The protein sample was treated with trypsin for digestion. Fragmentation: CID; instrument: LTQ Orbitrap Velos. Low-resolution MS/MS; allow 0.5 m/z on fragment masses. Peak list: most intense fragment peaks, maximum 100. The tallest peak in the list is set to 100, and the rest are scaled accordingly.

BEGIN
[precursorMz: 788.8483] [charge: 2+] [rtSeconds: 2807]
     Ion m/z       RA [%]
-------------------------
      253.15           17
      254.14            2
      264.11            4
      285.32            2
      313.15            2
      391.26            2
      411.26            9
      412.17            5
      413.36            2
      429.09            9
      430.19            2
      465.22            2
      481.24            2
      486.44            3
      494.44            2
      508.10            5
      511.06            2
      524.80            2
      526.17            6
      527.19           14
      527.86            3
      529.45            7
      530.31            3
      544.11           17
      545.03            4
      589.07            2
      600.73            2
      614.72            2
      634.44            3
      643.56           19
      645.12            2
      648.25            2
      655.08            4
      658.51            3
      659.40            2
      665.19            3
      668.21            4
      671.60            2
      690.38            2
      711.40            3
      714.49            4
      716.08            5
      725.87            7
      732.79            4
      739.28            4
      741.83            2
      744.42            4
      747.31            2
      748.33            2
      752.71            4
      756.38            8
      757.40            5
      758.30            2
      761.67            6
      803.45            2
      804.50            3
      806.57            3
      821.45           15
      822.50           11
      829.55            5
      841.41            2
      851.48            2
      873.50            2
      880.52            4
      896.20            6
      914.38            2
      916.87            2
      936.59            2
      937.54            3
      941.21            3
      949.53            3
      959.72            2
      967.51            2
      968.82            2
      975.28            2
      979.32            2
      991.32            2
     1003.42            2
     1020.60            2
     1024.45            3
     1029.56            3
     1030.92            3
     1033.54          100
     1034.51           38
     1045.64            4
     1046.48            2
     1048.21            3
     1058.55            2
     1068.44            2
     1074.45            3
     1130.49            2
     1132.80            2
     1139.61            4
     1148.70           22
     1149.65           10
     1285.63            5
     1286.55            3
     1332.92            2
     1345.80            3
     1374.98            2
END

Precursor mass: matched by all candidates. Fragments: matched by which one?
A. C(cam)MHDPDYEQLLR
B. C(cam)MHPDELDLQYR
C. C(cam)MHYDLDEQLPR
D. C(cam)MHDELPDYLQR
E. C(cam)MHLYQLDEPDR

A

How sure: 99%
Peak annotations: 1033.54 -> y8, 1034.51 -> y8 iso1, 1148.70 -> y9, 643.56 -> y10^2, 544.11 -> b4, 821.45 -> y6, 527.19 -> b4-17, 1149.65 -> y9 iso1, 411.26 -> b3-18 or y6^2, 429.09 -> b3, 756.38 -> b6, 529.45 -> y4, 526.17 -> b4-18, 1285.63 -> y10, 757.40 -> b6 iso1, 545.03 -> b4 iso1, 264.11 -> a2, 1286.55 -> y10 iso1, 658.51 -> y5, 804.50 -> y6-17, 530.31 -> y4 iso1, 1048.21 -> b8, 430.19 -> b3 iso1